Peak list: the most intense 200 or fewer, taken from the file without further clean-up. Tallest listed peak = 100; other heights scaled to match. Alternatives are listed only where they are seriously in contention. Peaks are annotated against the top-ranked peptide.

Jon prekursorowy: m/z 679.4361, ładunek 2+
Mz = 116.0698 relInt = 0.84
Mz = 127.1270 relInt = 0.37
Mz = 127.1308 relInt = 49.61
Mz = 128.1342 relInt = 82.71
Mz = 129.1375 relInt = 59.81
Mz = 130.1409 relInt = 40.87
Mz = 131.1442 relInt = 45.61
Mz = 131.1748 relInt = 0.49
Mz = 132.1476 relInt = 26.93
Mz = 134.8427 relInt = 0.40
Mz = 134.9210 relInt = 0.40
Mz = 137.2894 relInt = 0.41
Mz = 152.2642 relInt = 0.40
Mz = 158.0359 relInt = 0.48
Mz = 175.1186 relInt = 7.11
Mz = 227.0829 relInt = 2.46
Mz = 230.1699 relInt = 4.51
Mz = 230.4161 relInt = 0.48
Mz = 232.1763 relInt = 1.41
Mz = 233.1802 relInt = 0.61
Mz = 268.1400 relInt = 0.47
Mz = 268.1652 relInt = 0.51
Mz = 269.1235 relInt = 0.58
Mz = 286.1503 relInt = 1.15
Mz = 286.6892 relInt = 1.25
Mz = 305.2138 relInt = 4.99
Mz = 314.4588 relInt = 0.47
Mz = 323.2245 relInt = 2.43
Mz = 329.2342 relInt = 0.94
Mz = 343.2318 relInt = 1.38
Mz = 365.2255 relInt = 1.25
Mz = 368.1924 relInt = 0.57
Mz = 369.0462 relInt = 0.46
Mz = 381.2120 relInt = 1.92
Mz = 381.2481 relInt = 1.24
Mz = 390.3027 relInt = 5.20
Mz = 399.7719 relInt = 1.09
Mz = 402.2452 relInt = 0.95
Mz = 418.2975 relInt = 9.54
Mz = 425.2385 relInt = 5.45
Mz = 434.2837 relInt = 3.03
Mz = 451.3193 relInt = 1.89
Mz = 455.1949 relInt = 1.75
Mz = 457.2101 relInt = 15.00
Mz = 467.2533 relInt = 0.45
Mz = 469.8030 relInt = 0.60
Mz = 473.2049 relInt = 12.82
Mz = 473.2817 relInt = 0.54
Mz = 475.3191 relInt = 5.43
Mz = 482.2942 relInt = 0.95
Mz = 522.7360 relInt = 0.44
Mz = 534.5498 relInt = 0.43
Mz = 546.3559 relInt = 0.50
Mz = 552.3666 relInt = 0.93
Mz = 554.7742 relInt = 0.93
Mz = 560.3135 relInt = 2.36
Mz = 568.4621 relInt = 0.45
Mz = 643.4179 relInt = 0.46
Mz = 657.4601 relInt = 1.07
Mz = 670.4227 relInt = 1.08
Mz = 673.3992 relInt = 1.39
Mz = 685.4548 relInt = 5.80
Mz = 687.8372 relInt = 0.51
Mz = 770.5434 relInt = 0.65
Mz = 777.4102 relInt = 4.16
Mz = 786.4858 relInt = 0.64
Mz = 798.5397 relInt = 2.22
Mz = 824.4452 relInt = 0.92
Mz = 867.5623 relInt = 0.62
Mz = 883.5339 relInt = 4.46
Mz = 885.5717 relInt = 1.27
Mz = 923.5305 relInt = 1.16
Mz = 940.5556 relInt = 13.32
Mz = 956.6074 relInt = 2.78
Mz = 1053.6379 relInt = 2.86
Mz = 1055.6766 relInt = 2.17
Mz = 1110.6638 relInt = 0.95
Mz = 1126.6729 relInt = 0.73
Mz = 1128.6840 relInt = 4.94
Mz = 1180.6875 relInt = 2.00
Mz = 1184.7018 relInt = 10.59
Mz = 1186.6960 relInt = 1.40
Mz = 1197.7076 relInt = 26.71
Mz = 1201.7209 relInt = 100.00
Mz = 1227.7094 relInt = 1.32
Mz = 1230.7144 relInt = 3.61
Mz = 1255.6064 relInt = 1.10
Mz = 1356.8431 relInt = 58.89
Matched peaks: 127.1270: reporter, 127.1308: reporter, 128.1342: reporter, 129.1375: reporter, 130.1409: reporter, 131.1442: reporter, 132.1476: reporter, 175.1186: y1, 286.1503: y2-NH3, 305.2138: tag ion, 390.3027: a1, 402.2452: y3, 418.2975: b1, 473.2817: y4, 475.3191: b2, 560.3135: y5, 657.4601: a4, 670.4227: prec-H2O++, 673.3992: y6, 685.4548: b4, 770.5434: a5, 786.4858: y7, 798.5397: b5, 867.5623: b6-H2O, 883.5339: y8, 885.5717: b6, 923.5305: y9-NH3, 940.5556: y9, 956.6074: b7, 1055.6766: b8
Suggested sequence: [+304.2071]-LGPLISAVQR (prob. 0.90)
PTMs: a TMTpro tag on the N-terminus
Chemical formula: C55[13C]7H109N15[15N]2O16
Monoisotopic mass: 1356.8414 Da
Mass error: +12.0 ppm
Matched intensity: 56%
Cleavages seen: 9 of 9
Order taken from the database: none

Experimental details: Cleaved with trypsin. The instrument used was Orbitrap Exploris 480. The peak lists were processed by MaxQuant, which moves fragments of known charge to their 1+ m/z.